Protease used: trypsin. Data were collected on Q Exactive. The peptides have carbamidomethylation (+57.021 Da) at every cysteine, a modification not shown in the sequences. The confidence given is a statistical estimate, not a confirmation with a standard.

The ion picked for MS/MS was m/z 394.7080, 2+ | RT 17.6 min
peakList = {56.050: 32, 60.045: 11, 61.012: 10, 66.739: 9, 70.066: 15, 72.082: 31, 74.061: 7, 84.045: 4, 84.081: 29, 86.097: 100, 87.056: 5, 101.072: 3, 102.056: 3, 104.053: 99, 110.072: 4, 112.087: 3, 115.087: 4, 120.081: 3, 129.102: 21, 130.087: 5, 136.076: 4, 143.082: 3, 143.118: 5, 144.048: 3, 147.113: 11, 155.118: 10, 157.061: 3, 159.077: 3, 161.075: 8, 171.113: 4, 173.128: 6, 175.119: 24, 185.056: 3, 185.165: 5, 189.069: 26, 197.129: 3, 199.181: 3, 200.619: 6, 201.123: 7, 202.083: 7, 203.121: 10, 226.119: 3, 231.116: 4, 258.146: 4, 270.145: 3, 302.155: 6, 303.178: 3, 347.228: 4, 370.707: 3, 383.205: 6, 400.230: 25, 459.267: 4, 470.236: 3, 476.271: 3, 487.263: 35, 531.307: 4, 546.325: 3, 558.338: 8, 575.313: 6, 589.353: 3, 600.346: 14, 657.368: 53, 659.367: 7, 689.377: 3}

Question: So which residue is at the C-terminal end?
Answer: Arginine, symbol R.

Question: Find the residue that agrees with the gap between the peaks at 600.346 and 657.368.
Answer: Difference 57.022, in line with glycine (G) (residue mass 57.021).

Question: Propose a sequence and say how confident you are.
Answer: MGLSPQR, 0.99

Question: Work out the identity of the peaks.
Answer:
175.119	y1
303.178	y2
400.230	y3
487.263	y4
600.346	y5
657.368	y6
189.069	b2
302.155	b3
383.205	y3-NH3
470.236	y4-NH3
161.075	a2
143.118	internal GL-CO
171.113	internal GL
173.128	internal LS-CO
201.123	internal LS
226.119	internal PQ
258.146	internal GLS
60.045	immonium S
70.066	immonium P
84.045	immonium Q-NH3
86.097	immonium L/I
101.072	immonium Q
104.053	immonium M
112.087	immonium R-NH3

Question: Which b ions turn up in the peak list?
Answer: b2 and b3.

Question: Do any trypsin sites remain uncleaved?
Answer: Zero missed sites.

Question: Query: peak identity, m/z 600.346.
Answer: The ion y5 accounts for m/z 600.346: the last 5 residues (LSPQR), charge 1+.